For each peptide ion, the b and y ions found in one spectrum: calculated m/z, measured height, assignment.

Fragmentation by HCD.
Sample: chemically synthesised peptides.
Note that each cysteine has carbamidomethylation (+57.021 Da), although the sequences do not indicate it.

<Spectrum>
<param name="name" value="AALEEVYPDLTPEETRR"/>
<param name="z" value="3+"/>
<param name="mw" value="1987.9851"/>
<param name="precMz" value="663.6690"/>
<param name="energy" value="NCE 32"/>
<moz>143.0815 175.1190 216.6375 256.1656 281.1588 331.2201 385.2082 394.2065 432.2677 444.7303 501.2724 514.2507 558.7858 561.3104 607.3122 613.3192 688.8439 690.3529 738.3781 776.3825 787.4057 802.8994 867.4207 873.4352 888.4534 923.9627 959.4813 1001.5374 1116.5643 1213.6172 1376.6804</moz>
<rel>0.158 0.108 0.004 0.207 0.004 0.006 0.076 0.075 0.058 0.044 0.664 0.053 0.087 0.044 1.000 0.042 0.873 0.047 0.579 0.005 0.099 0.783 0.634 0.006 0.031 0.144 0.017 0.045 0.012 0.055 0.008</rel>
<label>"b2" "y1" "y3^2" "b3" "y4^2" "y2" "b4" "y6^2" "y3" "y7^2" "y8^2" "b5" "y9^2" "y4" "y10^2" "b6" "y11^2" "y5" "y12^2" "b7" "y6" "y13^2" "y14^2" "b8" "y7" "y15^2" "y16^2" "y8" "y9" "y10" "y11"</label>
</Spectrum>

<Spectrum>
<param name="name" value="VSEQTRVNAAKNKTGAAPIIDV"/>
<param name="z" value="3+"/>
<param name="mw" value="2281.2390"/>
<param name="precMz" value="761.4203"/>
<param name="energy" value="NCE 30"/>
<moz>118.0863 187.1077 233.1132 346.1973 457.7382 493.2567 528.7753 556.3341 627.3712 649.8442 701.3577 713.8917 755.4298 764.4155 800.4261 828.4448 863.9634 912.4897 914.4690 969.0318 985.5061 1025.5739 1056.5432 1083.0873 1184.6382</moz>
<rel>0.053 0.135 0.394 0.119 0.031 0.036 0.015 0.119 0.026 0.023 0.041 0.037 0.047 0.031 0.039 0.111 0.760 0.072 0.034 1.000 0.036 0.311 0.088 0.156 0.032</rel>
<label>"y1" "b2" "y2" "y3" "b8^2" "b9^2" "b10^2" "y5" "y6" "b12^2" "b6" "b13^2" "y8" "b14^2" "b7" "b16^2" "b17^2" "b18^2" "b8" "b19^2" "b9" "b20^2" "b10" "b21^2" "b11"</label>
</Spectrum>

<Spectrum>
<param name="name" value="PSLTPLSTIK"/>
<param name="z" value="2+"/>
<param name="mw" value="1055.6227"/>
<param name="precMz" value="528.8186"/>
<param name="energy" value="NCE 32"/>
<moz>147.1128 185.0921 260.1969 298.1761 329.7103 361.2445 399.2238 448.2766 496.2766 561.3607 658.4134 759.4611 872.5452 959.5771</moz>
<rel>0.385 0.694 0.085 0.280 0.059 0.066 0.294 0.122 0.096 0.031 1.000 0.521 0.485 0.751</rel>
<label>"y1" "b2" "y2" "b3" "y6^2" "y3" "b4" "y4" "b5" "y5" "y6" "y7" "y8" "y9"</label>
</Spectrum>

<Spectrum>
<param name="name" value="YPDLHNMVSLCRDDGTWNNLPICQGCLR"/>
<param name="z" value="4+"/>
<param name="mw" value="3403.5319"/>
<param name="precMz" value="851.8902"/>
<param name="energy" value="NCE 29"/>
<moz>175.1190 261.1234 288.2030 370.6718 376.1503 397.1758 436.1920 485.7262 489.2344 502.2442 505.2551 558.7863 626.2933 633.3137 725.6509 740.3362 763.6652 793.3444 801.3599 801.3636 858.8771 871.3767 887.3878 906.4284 937.9116 970.4451 986.4424 1003.4812 1030.9513 1087.9728 1116.5653 1144.9943 1201.5363</moz>
<rel>0.050 0.016 0.012 0.011 0.028 0.028 0.021 0.014 0.022 0.369 0.073 0.026 0.029 0.077 0.032 0.016 0.106 0.204 0.105 0.105 0.049 0.029 0.023 0.100 0.139 0.040 0.019 1.000 0.096 0.170 0.023 0.262 0.092</rel>
<label>"y1" "b2" "y2" "b6^2" "b3" "y6^2" "b7^2" "b8^2" "b4" "y8^2" "y4" "y9^2" "b5" "y5" "b18^3" "b6" "b19^3" "y6" "b20^3" "b13^2" "b14^2" "b7" "b15^2" "y7" "b16^2" "b8" "b25^3" "y8" "b17^2" "b18^2" "y9" "b19^2" "b20^2"</label>
</Spectrum>

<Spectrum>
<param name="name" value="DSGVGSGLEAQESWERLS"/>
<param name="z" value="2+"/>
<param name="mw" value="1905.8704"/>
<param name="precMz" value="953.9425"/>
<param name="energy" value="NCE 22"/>
<moz>359.1561 375.2350 416.1776 503.2096 504.2776 673.3151 690.3569 774.8681 777.3890 802.3577 824.4023 844.8792 852.9130 901.4212 906.4316 1034.4901 1105.5272 1130.4960 1234.5698</moz>
<rel>0.274 0.309 0.159 0.176 0.145 0.227 0.268 0.294 0.349 0.282 0.147 0.446 0.270 1.000 0.343 0.195 0.344 0.160 0.366</rel>
<label>"b4" "y3" "b5" "b6" "y4" "b8" "y5" "y14^2" "y6" "b9" "y15^2" "b16^2" "y16^2" "b17^2" "y7" "y8" "y9" "b12" "y10"</label>
</Spectrum>

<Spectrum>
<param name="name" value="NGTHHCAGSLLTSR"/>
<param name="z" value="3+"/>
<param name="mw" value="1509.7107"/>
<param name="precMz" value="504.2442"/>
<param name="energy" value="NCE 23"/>
<moz>172.0717 175.1190 238.6450 262.1510 273.1194 295.1870 338.7030 354.1375 363.1987 389.6561 418.1668 461.6829 476.2827 482.7477 518.2249 547.2372 551.2771 574.7669 589.3668 619.8066 625.2908 670.3304 676.3988 698.8411 733.4203 778.3049 804.4574 835.3264 922.3584 964.4880 1035.4425</moz>
<rel>0.048 0.040 0.085 0.085 0.029 0.094 0.029 0.151 0.656 0.382 0.210 0.371 1.000 0.160 0.319 0.091 0.137 0.158 0.330 0.303 0.037 0.182 0.203 0.183 0.499 0.027 0.115 0.023 0.069 0.020 0.032</rel>
<label>"b2" "y1" "y4^2" "y2" "b3" "y5^2" "y6^2" "b6^2" "y3" "b7^2" "b8^2" "b9^2" "y4" "y9^2" "b10^2" "b5" "y10^2" "b11^2" "y5" "y11^2" "b12^2" "y12^2" "y6" "y13^2" "y7" "b7" "y8" "b8" "b9" "y9" "b10"</label>
</Spectrum>

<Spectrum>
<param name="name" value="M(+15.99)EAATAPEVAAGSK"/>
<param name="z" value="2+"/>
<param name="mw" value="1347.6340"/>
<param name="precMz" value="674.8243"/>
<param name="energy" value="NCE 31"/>
<moz>147.1128 234.1448 277.0853 291.1663 348.1224 362.2034 379.7058 415.2243 419.1595 433.2405 520.2072 532.3090 591.2443 661.3515 758.4043 829.4414 930.4891 1001.5262 1072.5634 1201.6060</moz>
<rel>0.019 0.017 0.713 0.076 0.721 0.125 0.054 0.013 0.165 0.172 0.063 0.091 0.036 0.015 1.000 0.488 0.668 0.633 0.490 0.059</rel>
<label>"y1" "y2" "b2" "y3" "b3" "y4" "y8^2" "y9^2" "b4" "y5" "b5" "y6" "b6" "y7" "y8" "y9" "y10" "y11" "y12" "y13"</label>
</Spectrum>

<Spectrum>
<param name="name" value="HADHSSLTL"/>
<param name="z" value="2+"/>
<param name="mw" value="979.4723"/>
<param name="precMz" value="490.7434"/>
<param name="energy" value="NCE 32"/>
<moz>132.1019 209.1033 231.0982 233.1496 274.6142 318.1302 324.1302 374.6723 425.1961 461.1891 548.2212 635.2532 748.3373 849.3849</moz>
<rel>0.228 0.125 0.187 0.725 0.381 1.000 0.139 0.245 0.165 0.273 0.161 0.434 0.312 0.056</rel>
<label>"y1" "b2" "b4^2" "y2" "b5^2" "b6^2" "b3" "b7^2" "b8^2" "b4" "b5" "b6" "b7" "b8"</label>
</Spectrum>